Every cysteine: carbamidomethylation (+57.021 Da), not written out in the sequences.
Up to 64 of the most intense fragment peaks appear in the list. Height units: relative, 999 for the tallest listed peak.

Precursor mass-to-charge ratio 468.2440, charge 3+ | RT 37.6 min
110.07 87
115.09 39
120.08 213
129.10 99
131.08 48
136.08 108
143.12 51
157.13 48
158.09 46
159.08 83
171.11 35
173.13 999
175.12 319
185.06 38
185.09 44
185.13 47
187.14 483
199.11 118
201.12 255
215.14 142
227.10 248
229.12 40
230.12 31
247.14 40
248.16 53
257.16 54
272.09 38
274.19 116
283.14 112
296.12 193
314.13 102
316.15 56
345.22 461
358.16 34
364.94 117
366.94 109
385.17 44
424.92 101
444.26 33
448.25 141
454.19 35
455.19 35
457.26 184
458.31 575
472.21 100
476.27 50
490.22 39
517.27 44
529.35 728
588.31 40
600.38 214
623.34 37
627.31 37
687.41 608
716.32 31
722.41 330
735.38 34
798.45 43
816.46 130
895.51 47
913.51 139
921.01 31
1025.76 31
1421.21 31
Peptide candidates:
1) SLDSSPESAALAVR, secure, 99%
Organism: Homo sapiens
Peak labels: int(SA-CO) 131.08, int(AV-CO) 143.12, int(AL-CO) 157.13, y1-NH3 158.09, int(SA) 159.08, int(AV) 171.11, a2 173.13, y1 175.12, int(SP) 185.09, int(AL) 185.13, int(PE-CO) 199.11, b2 201.12, int(PE) 227.10, int(LD) 229.12, int(SAA) 230.12, y2-NH3 257.16, y2 274.19, int(SPE-H2O) 296.12, int(SPE) 314.13, b3 316.15, y3 345.22, b4-H2O 385.17, y9-H2O^2+ 448.25, y9^2+ 457.26, y4 458.31, b5-H2O 472.21, b5 490.22, y5 529.35, y6 600.38, y7 687.41, b7 716.32, y8-H2O 798.45, y8 816.46, y9-H2O 895.51, y9 913.51

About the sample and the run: organism=Homo sapiens. These are HCD spectra.